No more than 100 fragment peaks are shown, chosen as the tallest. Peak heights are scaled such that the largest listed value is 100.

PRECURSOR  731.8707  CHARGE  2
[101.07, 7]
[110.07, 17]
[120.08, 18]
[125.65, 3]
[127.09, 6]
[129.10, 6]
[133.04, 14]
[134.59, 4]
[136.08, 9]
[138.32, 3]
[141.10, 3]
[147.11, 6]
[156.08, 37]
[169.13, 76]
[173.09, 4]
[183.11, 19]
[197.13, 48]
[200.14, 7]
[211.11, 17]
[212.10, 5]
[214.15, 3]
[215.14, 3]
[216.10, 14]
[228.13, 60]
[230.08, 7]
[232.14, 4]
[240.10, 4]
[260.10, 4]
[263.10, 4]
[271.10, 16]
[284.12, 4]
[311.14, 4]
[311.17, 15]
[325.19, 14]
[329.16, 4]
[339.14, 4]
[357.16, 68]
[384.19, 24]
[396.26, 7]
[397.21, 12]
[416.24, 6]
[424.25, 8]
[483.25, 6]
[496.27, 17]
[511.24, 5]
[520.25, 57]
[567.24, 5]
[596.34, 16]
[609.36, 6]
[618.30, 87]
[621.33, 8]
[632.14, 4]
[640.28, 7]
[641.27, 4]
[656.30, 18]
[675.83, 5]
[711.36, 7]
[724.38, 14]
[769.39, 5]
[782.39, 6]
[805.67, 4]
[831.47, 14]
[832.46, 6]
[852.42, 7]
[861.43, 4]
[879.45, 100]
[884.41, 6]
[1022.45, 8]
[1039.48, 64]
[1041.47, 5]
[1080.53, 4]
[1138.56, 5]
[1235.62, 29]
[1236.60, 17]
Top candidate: INPVC(+57.02)PADLVIDH
Reliability: 0.99
Modifications: carbamidomethylation on C5 | Elemental formula: C64H103N17O20S | Calculated mass: 1461.7286 Da | Matched intensity: 76% | Source protein: Cytoplasmic aconitate hydratase (ACO1, P21399) | Position in protein: 114-126 | Residues whose order the peaks leave open: I1-N2
Identified fragments: H immonium (110.07), C(cam) immonium (133.04), y1 (156.08), int PV-CO (169.13), int PV (197.13), a2 (200.14), b2-NH3 (211.11), int NP (212.10), b2 (228.13), int VC(+57.02) (260.10), y2 (271.10), int PAD (284.12), int NPV (311.17), b3 (325.19), int PVC(+57.02) (357.16), y3 (384.19), a4 (396.26), int PADL (397.21), b4 (424.25), y4 (483.25), int PADLV (496.27), y9-H2O 2+ (511.24), y9 2+ (520.25), y5 (596.34), int PADLVI (609.36), y11 2+ (618.30), int PVC(+57.02)PAD (640.28), y6 (711.36), y7 (782.39), y8-H2O (861.43), y8 (879.45), y9 (1039.48), y10 (1138.56), y11 (1235.62)

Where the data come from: Taxonomy: Homo sapiens. Sample details: material: colorectal tissue, microdissected cells (FFPE); clinical group: normal mucosa. Acquired with HCD fragmentation.